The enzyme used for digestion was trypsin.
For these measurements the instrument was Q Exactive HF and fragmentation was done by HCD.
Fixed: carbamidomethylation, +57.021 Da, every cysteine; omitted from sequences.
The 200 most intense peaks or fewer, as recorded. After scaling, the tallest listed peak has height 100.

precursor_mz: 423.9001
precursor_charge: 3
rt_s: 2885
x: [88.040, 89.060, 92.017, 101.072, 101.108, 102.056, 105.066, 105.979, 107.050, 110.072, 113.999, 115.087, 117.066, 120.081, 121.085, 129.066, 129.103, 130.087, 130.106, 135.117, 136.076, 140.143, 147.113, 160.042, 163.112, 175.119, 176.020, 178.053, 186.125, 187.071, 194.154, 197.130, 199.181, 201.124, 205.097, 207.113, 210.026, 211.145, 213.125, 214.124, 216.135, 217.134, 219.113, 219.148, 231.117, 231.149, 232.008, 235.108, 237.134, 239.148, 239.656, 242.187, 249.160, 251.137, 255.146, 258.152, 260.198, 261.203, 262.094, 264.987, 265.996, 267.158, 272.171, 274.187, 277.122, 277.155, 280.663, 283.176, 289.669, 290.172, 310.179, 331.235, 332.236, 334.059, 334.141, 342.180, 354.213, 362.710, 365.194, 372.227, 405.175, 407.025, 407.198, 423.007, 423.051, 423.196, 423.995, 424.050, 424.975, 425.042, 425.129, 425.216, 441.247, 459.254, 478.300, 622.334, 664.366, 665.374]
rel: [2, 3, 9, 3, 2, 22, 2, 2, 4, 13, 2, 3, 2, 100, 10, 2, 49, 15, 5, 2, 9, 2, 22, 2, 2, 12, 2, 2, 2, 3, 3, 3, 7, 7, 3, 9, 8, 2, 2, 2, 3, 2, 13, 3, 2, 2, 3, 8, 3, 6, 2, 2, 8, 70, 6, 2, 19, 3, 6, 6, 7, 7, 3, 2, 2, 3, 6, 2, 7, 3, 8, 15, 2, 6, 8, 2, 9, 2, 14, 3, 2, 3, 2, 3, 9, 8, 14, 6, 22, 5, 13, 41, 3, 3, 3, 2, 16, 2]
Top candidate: GSKVSFGEFALK - very strong, 99%
Formula: C59H92N14O17 | Error: +1.6 ppm | Intensity explained: 41% | Bonds covered: 7 of 11 | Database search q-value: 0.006
Peak labels: 120.08 -> imm(F), 129.10 -> y1-H2O, 102.06 -> imm(E), 147.11 -> y1, 260.20 -> y2, 664.37 -> y6, 331.24 -> y3, 130.09 -> y1-NH3, 121.09 -> imm(F) 13C, 354.21 -> b4-H2O, 334.14 -> int. FGE, 255.15 -> b3-H2O, 130.11 -> y1-H2O 13C, 372.23 -> b4, 478.30 -> y4, 459.25 -> b5, 441.25 -> b5-H2O, 261.20 -> y2 13C, 665.37 -> y6 13C, 101.11 -> imm(K), 332.24 -> y3 13C, 117.07 -> a2, 405.18 -> int. GEFA, 242.19 -> y2-H2O, 239.66 -> y4++